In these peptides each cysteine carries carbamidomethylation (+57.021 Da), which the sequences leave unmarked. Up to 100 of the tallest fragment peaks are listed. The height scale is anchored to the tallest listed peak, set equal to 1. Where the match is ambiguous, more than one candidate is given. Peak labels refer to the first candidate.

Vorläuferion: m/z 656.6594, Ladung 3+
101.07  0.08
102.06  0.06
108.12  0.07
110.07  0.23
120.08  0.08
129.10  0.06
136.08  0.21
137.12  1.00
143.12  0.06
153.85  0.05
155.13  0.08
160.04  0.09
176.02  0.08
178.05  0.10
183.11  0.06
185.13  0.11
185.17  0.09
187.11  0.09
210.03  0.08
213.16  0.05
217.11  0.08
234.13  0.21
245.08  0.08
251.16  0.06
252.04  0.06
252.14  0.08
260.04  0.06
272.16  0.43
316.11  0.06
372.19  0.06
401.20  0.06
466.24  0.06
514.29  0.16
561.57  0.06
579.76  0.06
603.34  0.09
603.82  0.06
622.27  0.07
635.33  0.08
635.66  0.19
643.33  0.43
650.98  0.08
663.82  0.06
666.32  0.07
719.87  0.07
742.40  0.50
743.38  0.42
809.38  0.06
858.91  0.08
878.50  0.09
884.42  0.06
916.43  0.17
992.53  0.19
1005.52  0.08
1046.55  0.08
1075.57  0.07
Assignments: imm E = 102.06 | imm Y = 136.08 | y(1) = 185.13 | b(2)-H2O = 234.13 | int(DE) = 245.08 | b(2) = 252.14 | y(2) = 272.16 | int(DEA) = 316.11 | y(3) = 401.20 | b(4) = 466.24 | y(4) = 514.29 | prec-CH4SO+++ = 635.33 | y(5) = 643.33 | prec-NH3+++ = 650.98 | b(6) = 666.32 | y(6) = 742.40 | y(13)++ = 809.38 | y(14)++ = 858.91 | y(7) = 878.50 | y(15)++ = 916.43
Likeliest peptide: K(+8)DVDEAYM(ox)NK(+8)VELESR(+10)
P(correct): 99%
Modifications: a heavy SILAC label on K1, oxidation on M8, a heavy SILAC label on K10 and a heavy SILAC label on R16 | Elemental formula: C63[13C]18H132N14[15N]8O31S | Error: +2.4 ppm | Intensity explained: 42% | Cleavages seen: 12 of 15 | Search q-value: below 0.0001 | Protein match: Keratin, type II cytoskeletal 8 (KRT8, P05787)

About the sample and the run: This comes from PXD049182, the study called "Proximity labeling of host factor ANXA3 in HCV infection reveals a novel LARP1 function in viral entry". Recorded for this sample: organism: Homo sapiens; hepatitis C virus; strain: Huh7.5; material: cell lysate streptavidin pull-down; extract: biotinylated proteins, streptavidin enrichment, in-gel trypsin digest. Proteins were proteolysed with trypsin. Acquired on Q Exactive with HCD.